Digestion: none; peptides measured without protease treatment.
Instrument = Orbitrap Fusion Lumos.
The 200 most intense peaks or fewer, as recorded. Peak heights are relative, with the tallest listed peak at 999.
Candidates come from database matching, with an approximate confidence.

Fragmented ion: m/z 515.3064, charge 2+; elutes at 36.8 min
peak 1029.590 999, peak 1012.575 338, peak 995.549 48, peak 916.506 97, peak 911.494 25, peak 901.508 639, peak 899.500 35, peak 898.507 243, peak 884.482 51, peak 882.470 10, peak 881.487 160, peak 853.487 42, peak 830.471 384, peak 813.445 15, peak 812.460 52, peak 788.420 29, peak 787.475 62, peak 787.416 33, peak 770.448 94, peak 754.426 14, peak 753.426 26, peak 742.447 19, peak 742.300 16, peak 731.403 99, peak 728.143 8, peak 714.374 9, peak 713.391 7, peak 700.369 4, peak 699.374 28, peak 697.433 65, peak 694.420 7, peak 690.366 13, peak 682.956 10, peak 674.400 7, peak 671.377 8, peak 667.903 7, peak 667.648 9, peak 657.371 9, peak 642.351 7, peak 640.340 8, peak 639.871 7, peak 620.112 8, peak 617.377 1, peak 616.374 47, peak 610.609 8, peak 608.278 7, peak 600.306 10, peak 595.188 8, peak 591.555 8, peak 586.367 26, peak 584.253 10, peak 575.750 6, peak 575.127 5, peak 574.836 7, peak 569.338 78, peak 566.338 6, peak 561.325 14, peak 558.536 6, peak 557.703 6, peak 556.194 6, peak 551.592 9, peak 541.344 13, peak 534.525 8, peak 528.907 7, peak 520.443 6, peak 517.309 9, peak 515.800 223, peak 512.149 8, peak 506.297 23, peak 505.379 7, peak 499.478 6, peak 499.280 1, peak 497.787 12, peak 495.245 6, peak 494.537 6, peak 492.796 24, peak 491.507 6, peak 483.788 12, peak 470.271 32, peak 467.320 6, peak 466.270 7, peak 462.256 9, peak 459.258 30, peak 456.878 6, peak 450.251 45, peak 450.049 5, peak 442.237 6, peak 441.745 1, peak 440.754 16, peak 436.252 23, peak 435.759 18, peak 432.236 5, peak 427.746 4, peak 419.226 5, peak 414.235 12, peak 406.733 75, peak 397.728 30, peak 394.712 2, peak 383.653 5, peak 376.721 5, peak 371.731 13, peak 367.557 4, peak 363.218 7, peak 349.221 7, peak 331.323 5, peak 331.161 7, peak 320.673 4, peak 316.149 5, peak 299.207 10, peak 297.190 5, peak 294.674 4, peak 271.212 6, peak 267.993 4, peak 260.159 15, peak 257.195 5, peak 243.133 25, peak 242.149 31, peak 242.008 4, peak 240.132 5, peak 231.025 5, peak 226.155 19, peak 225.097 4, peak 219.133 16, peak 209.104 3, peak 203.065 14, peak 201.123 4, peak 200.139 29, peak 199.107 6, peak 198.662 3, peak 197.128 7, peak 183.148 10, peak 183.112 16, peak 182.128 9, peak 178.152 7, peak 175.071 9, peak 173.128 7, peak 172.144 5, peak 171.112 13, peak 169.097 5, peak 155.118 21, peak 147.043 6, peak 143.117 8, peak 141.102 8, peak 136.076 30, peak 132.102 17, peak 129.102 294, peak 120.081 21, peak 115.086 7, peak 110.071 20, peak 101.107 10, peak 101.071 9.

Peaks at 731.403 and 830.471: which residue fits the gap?
That is a gap of 99.068, so it matches valine (V) (residue mass 99.068).

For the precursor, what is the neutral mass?
The expression (m/z − 1.00728) × 2 evaluates to 1028.598 Da.

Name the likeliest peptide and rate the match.
1. KAVDRSLQL - 0.99

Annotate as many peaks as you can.
132.102 y1, 260.159 y2, 616.374 y5, 731.403 y6, 830.471 y7, 901.508 y8, 200.139 b2, 299.207 b3, 414.235 b4, 657.371 b6, 770.448 b7, 898.507 b8, 242.149 y2-H2O, 243.133 y2-NH3, 713.391 y6-H2O, 714.374 y6-NH3, 812.460 y7-H2O, 813.445 y7-NH3, 406.733 y7-H2O++, 884.482 y8-NH3, 182.128 b2-H2O, 183.112 b2-NH3, 199.107 b4-NH3++, 640.340 b6-NH3, 320.673 b6-NH3++, 753.426 b7-NH3, 376.721 b7-H2O++, 881.487 b8-NH3, 440.754 b8-H2O++, 101.107 a1, 172.144 a2, 271.212 a3, 506.297 p-H2O++, 143.117 internal-AV-CO, 171.112 internal-AV, 173.128 internal-SL-CO, 201.123 internal-SL, 442.237 internal-AVDR, 101.071 imm(Q), 617.377 y5 isotope, 754.426 b7-NH3 isotope

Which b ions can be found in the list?
b2, b3, b4, b6, b7 and b8.

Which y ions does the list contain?
y1, y2, y5, y6, y7 and y8.

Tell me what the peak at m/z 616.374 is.
m/z 616.374, ion y5, the last 5 residues (RSLQL), charge 1+.